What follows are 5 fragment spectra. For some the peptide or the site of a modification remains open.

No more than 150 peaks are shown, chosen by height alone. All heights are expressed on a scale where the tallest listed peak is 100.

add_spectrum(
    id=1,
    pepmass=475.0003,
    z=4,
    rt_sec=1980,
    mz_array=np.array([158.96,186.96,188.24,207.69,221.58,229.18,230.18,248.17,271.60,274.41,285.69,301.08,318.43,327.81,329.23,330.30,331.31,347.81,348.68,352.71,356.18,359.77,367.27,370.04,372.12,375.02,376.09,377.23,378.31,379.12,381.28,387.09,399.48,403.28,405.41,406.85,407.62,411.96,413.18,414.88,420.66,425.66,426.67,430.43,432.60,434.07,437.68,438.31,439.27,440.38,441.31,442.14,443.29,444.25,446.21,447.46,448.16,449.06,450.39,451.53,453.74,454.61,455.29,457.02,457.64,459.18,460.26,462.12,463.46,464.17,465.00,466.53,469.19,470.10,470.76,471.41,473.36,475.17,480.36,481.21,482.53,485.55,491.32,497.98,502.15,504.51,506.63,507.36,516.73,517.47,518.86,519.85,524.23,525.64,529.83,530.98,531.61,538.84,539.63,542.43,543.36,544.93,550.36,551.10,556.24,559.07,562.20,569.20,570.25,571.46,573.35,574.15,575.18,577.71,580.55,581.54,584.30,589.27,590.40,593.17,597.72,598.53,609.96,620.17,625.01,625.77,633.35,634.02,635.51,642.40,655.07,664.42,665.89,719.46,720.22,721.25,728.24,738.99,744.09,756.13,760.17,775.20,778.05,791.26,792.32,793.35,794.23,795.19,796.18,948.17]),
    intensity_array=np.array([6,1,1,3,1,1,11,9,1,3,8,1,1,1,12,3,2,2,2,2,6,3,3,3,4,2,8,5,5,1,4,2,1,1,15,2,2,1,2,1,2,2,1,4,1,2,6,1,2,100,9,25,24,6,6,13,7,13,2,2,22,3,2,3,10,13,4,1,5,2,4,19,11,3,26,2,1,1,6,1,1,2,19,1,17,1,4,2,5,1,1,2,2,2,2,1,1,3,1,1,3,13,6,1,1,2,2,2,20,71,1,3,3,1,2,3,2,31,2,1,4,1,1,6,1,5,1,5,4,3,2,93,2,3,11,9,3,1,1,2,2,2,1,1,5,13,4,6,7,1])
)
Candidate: unassigned

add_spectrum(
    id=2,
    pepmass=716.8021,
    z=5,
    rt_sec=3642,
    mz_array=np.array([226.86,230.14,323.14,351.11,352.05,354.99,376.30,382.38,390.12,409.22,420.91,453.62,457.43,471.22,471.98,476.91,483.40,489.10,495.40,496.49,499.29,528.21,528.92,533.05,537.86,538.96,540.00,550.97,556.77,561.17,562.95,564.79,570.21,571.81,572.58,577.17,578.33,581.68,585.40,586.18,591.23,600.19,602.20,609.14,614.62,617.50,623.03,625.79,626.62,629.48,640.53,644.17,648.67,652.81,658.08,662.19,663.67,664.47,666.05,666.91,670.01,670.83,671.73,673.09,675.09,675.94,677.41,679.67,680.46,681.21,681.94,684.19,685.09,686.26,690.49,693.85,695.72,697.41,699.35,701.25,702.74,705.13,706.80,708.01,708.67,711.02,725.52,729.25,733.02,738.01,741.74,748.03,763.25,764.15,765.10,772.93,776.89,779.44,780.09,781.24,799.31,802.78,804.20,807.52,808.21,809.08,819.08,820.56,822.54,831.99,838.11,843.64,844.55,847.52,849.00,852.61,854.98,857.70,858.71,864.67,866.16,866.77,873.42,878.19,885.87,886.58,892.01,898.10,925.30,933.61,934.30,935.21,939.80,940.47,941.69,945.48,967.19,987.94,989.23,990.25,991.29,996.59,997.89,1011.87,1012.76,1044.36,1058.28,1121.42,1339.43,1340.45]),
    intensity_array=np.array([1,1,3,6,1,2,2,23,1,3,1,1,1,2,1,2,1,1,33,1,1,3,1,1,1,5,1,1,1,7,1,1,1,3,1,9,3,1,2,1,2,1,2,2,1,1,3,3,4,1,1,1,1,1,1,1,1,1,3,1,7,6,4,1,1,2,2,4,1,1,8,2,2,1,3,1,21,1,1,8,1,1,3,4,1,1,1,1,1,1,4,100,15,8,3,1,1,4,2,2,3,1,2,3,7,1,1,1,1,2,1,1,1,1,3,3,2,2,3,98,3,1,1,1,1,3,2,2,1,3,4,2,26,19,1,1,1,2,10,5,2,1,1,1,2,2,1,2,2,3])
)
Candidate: [TMT6plex]-RDILITQMGTAQGVGLK[TMT6plex]PGPVPEPGAEPHR (95%)
Modifications: a TMT 6/10/11-plex tag on the N-terminus and a TMT 6/10/11-plex tag on K17
Formula: C152[13C]8H265N43[15N]2O45S
Calculated mass: 3578.9761 Da
Labelled peaks: 409.22 (y(3)+ +PHR), 763.25 (y(7)+), 382.38 (y(7)++), 989.23 (y(9)+ +PE), 495.40 (y(9)++), 779.44 (b(12)++), 748.03 (b(17)+++), 864.67 (b(21)+++), 939.80 (b(23)+++ +PE), 591.23 (y(5)-H2O+), 764.15 (y(7)+ isotope), 990.25 (y(9)+ isotope)

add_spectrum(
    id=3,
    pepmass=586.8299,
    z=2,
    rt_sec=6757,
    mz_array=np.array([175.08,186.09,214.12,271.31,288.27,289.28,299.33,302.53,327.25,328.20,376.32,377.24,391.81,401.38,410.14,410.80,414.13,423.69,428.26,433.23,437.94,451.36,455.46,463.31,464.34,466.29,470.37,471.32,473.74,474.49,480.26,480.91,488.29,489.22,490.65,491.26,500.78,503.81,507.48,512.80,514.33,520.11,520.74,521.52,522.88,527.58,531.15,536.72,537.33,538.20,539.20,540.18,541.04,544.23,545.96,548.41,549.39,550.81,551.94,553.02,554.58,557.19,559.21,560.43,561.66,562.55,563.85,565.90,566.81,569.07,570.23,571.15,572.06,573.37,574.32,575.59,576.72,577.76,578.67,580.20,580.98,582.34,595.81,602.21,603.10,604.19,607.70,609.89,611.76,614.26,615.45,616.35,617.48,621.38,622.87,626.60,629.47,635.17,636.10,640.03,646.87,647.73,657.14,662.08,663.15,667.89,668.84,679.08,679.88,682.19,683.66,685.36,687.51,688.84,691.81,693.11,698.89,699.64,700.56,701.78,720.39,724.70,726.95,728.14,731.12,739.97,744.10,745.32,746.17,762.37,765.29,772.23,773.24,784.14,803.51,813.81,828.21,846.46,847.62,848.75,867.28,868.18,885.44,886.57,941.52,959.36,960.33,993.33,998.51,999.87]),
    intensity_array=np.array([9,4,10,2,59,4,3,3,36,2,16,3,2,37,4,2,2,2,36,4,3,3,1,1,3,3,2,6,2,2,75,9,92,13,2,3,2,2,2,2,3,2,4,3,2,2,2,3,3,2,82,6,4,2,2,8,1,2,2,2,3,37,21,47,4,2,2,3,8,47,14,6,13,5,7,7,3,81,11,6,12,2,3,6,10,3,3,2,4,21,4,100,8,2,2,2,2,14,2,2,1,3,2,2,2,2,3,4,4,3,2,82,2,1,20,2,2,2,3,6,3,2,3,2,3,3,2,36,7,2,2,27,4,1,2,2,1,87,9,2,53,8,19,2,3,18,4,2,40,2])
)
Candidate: unknown

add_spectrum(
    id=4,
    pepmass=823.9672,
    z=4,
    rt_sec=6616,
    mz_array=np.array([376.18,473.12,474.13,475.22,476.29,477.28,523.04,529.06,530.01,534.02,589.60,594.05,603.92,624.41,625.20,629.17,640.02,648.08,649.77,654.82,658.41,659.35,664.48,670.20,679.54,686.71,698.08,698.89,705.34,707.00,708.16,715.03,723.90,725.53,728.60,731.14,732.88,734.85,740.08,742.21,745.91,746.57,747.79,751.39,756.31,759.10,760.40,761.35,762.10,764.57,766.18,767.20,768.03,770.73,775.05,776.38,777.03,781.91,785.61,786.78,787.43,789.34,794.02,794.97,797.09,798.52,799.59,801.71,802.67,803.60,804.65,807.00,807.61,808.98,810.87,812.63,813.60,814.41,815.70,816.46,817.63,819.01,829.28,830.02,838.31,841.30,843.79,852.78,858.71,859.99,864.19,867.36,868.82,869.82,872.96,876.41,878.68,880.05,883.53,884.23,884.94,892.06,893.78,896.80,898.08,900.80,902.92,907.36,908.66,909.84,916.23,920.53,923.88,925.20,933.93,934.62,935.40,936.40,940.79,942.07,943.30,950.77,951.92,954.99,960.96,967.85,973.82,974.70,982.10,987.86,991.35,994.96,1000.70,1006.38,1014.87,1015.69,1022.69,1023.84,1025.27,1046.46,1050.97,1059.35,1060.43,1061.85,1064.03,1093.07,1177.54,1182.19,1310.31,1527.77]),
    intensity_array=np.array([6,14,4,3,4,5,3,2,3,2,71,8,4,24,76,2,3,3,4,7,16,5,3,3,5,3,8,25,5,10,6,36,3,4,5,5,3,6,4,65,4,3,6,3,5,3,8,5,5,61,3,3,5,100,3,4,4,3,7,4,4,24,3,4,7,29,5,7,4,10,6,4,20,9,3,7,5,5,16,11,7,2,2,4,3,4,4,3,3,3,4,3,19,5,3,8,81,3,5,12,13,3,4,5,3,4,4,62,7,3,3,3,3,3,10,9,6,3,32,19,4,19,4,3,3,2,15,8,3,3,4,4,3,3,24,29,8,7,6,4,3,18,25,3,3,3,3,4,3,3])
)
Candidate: none found

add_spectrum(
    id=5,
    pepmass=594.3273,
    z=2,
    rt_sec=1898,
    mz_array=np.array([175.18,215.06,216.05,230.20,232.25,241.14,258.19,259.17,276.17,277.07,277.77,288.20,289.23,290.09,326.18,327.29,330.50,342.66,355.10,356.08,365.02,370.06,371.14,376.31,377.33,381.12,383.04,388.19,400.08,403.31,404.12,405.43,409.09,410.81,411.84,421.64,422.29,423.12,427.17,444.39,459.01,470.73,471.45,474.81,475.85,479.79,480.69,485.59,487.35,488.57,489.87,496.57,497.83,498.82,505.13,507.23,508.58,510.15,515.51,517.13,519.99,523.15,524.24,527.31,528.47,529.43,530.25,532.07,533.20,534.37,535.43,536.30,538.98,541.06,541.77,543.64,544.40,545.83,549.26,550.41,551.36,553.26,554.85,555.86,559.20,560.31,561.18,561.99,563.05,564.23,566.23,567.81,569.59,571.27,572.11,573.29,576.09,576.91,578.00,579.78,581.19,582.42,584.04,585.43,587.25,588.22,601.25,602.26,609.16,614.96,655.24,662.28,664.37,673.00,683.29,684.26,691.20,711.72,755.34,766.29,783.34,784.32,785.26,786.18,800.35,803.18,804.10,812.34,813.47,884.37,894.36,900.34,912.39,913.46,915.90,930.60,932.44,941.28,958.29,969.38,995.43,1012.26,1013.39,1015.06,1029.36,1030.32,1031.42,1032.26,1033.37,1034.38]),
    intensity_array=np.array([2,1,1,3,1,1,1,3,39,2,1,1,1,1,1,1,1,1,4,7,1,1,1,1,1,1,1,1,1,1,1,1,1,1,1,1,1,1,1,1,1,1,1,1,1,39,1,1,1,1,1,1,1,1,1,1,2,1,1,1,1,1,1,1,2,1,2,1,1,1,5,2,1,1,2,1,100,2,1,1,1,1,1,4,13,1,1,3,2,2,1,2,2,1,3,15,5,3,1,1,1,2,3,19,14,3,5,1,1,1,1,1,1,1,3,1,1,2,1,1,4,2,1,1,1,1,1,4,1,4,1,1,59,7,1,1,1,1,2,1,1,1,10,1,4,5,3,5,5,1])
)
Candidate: unidentified

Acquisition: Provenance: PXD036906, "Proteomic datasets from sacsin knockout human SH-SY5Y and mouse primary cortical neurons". The sample material stems from Mus musculus. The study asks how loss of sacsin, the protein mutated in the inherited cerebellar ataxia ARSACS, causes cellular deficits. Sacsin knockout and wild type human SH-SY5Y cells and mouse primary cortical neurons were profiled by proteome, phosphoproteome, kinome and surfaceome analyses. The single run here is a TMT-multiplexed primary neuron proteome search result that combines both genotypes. The protein sample was treated with trypsin for digestion. The technique used to fragment the peptides was CID. Fragments were measured at unit resolution, so match them within 0.5 m/z.